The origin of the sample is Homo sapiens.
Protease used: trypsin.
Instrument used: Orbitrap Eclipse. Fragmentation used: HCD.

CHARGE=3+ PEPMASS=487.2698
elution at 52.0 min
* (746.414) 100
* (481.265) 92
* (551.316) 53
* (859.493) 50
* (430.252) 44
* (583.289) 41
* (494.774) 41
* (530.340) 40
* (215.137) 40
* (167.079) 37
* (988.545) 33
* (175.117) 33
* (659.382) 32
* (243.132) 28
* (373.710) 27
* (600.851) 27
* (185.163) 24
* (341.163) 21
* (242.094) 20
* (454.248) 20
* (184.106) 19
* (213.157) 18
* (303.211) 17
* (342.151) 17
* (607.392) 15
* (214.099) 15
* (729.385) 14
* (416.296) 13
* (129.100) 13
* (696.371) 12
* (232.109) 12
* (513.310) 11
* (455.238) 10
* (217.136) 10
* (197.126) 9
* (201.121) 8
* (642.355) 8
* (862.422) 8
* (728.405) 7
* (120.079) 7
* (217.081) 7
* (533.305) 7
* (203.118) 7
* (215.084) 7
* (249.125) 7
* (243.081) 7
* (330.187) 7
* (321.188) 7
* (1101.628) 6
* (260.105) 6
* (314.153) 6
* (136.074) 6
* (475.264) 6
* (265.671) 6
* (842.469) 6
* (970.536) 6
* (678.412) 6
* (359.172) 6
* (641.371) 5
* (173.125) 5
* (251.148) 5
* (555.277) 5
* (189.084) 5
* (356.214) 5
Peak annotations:
ion	m/z
y1	175.12
y2	303.21
y3	416.30
y4	530.34
y4^2	265.67
y5	659.38
y6	746.41
y6^2	373.71
y7	859.49
y7^2	430.25
y8	988.55
y8^2	494.77
y9	1101.63
y9^2	551.32
y10^2	600.85
b2	260.11
b3	359.17
y4-17	513.31
y5-18	641.37
y5-17	642.36
y5-18^2	321.19
y6-18	728.41
y6-17	729.39
y7-17	842.47
y8-18	970.54
b2-18	242.09
b2-17	243.08
b3-18	341.16
b3-17	342.15
b4-18	454.25
b4-17	455.24
b5-18	583.29
b6-18	696.37
a2	232.11
parent-18^3	481.27
internal VL-28	185.16
internal LS	201.12
internal VL	213.16
internal LE-28	215.14
internal SE	217.08
internal LE	243.13
Matches:
- QMVLELSENLKR: near certain, 99%
Mods: none; From protein: CMP-N-acetylneuraminate-beta-galactosamide-alpha-2,3-sialyltransferase 1 (ST3GAL1, Q11201); Observed mass: 1458.788 Da; Residues whose order the peaks leave open: Q1-M2